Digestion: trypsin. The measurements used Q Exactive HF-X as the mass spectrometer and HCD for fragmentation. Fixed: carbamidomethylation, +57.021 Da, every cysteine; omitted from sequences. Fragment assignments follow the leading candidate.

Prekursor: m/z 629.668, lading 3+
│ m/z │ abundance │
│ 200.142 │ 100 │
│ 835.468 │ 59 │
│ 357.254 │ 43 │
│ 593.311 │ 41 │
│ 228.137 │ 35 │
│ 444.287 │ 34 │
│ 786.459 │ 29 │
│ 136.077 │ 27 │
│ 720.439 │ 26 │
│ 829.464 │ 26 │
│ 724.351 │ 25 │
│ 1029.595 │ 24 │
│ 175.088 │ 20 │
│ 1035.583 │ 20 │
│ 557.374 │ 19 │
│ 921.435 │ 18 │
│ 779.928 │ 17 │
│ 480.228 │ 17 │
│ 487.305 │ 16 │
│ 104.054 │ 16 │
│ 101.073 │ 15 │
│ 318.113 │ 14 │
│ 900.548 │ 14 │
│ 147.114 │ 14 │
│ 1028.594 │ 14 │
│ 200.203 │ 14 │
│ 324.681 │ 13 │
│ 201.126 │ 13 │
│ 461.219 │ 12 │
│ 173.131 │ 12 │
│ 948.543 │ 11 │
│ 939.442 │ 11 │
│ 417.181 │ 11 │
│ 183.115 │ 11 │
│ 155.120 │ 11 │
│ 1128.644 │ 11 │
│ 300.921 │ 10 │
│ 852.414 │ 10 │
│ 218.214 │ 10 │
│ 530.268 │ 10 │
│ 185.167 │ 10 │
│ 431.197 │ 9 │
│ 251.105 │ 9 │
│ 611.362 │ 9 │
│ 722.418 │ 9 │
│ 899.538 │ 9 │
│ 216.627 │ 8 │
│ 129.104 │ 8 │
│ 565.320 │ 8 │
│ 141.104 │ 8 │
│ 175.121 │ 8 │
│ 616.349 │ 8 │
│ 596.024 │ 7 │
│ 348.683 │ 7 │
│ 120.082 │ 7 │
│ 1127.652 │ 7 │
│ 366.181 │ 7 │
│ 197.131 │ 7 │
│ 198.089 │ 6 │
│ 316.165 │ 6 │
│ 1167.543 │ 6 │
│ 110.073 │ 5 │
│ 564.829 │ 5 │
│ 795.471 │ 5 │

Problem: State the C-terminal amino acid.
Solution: Lysine [K].

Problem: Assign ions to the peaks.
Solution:
- 200.142: int NL-CO
- 835.468: y7
- 357.254: y3
- 593.311: b5
- 228.137: int NL
- 444.287: y4
- 136.077: Y immonium
- 720.439: y6
- 724.351: b6
- 1035.583: y9
- 557.374: y5
- 921.435: b8-H2O
- 480.228: b4
- 104.054: M immonium
- 101.073: Q immonium
- 147.114: y1
- 201.126: a2
- 461.219: b8-H2O^2
- 948.543: y8
- 939.442: b8
- 852.414: b7
- 129.104: y1-H2O
- 565.320: a5
- 366.181: b3
- 110.073: H immonium

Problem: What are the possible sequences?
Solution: DIHNLMQSLDYLSPLK
Conf.: 0.99
Not ruled out: n/a

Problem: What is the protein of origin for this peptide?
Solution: Exodeoxyribonuclease 7 large subunit (xseA, A0AAW9K1D2, Carnobacterium maltaromaticum), residues 382 to 397.

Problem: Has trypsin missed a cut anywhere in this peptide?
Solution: Zero missed sites.

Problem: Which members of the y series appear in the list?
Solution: y1, y3, y4, y5, y6, y7, y8 and y9.